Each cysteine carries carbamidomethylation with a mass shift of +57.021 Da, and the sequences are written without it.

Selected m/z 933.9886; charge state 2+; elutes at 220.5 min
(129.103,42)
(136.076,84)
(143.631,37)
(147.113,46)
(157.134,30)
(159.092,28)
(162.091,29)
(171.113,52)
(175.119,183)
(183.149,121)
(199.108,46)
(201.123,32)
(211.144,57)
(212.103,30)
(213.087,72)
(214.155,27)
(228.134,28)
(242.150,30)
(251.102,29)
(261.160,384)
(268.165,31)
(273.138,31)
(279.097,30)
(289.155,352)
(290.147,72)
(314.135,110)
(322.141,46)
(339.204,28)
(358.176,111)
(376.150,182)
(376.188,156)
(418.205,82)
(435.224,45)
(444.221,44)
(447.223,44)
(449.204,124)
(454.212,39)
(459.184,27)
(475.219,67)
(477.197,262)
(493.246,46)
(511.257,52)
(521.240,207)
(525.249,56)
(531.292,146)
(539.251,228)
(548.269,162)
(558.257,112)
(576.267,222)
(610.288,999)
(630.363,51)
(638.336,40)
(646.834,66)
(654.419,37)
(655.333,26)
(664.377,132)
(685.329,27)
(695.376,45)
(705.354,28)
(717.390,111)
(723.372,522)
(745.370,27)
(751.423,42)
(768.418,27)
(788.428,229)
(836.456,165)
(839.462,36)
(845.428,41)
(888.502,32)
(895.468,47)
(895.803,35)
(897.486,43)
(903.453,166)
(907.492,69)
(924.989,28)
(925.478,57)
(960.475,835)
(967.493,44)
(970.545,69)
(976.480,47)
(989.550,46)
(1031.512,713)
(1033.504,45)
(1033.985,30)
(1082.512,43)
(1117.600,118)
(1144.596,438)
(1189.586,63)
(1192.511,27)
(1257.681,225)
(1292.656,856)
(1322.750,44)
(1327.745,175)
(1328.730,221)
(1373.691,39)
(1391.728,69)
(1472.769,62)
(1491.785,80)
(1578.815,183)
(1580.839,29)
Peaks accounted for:
  175.119 y1
  290.147 y2
  418.205 y3
  531.292 y4
  630.363 y5
  717.390 y6
  788.428 y7
  903.453 y8
  960.475 y9
  1031.512 y10
  1144.596 y11
  1257.681 y12
  1328.730 y13
  1491.785 y14
  1578.815 y15
  289.155 b2
  376.188 b3
  539.251 b4
  610.288 b5
  723.372 b6
  836.456 b7
  907.492 b8
  358.176 b3-H2O
  521.240 b4-H2O
  162.091 a1
  261.160 a2
  511.257 a4
  695.376 a6
  925.478 precursor-NH3++
  214.155 int LQ-CO
  242.150 int LQ
  251.102 int SY
  322.141 int SYA
  435.224 int SYAL
  136.076 immonium Y
Best candidate: [Delta:H(2)C(2)]-YVSYALLAGDASVLQDR - 90%
Theoretical neutral mass: 1865.9523 Da
Precursor mass error: +5.5 ppm
Bond coverage: 15 of 16
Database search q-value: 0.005

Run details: Sample conditions: organism: Synechococcus; treatment: cyanophage infection. Enzyme: trypsin. MS instrument: Q Exactive | fragmentation: HCD.